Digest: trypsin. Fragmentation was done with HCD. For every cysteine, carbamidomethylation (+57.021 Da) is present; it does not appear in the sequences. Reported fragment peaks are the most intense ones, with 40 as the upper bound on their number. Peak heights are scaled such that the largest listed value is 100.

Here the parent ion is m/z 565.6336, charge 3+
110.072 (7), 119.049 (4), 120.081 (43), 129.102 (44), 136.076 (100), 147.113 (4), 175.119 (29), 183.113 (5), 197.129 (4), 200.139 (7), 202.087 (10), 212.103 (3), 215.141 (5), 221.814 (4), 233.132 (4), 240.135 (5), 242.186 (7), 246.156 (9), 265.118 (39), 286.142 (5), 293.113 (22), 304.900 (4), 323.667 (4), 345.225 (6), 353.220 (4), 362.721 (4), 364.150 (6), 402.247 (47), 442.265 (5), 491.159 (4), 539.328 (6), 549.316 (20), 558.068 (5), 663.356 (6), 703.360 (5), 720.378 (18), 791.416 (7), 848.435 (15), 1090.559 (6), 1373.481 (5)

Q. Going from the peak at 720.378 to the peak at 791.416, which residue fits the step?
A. Spacing 71.038 -> alanine (A), residue mass 71.037.

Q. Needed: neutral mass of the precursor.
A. The value is 1693.879 Da, the product of (m/z − 1.00728) and 3.

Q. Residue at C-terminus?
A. R (arginine).

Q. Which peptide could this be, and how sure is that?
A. YEVVKDLGAGNFGVAR - 99%

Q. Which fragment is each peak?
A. imm(F) = 120.081; imm(Y) = 136.076; y1+ = 175.119; y2+ = 246.156; a2+ = 265.118; internal DLG = 286.142; b2+ = 293.113; y6-NH3++ = 323.667; y3+ = 345.225; y4+ = 402.247; internal VVKD = 442.265; y5+ = 549.316; y6+ = 663.356; y7-NH3+ = 703.360; y7+ = 720.378; y8+ = 791.416; y9+ = 848.435

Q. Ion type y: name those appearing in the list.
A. y1, y2, y3, y4, y5, y6, y7, y8 and y9.